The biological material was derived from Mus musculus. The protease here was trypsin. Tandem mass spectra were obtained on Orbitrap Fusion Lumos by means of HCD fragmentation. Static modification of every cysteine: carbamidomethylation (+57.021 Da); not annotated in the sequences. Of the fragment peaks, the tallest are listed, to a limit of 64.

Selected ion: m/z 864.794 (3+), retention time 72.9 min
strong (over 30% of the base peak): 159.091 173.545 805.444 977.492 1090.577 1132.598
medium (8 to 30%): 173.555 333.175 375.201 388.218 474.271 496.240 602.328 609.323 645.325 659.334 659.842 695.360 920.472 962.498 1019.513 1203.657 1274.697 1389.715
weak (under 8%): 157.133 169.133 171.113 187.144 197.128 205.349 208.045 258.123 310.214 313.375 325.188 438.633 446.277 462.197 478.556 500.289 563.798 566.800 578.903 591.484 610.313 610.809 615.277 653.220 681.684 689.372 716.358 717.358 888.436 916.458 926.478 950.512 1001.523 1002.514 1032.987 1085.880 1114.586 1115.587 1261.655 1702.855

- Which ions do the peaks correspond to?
  y3 +ADK (333.175); y4 +Y (496.240); y5 +L (609.323); y7 +PV (805.444); y8 +D (920.472); y9 +G (977.492); y10 +L (1090.577); y11 +L (1203.657); y12 +A (1274.697); b2 +AV (171.113); b4 +FG (375.201); b5 +V (474.271); b6 +Q (602.328); b10 (962.498); b11 +G (1019.513); b12 +L (1132.598); b14 +WA (1389.715); b12-18 (1114.586); a5 (446.277); int PV-28 (169.133); int PV (197.128); int WA (258.123); int PVL (310.214); int PVLYAD (659.334); imm. W (159.091); b12-18 iso1 (1115.587)

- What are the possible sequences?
  * AVFGVQSTTAGLWALLGDPVLYADK (confidence 99%)

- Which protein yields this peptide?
  Protein CLN8 (Cln8, Q9QUK3), residues 71 to 95.

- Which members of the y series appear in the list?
  y3, y4, y5, y7, y8, y9, y10, y11 and y12.

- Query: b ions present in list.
  b2, b4, b5, b6, b10, b11, b12 and b14.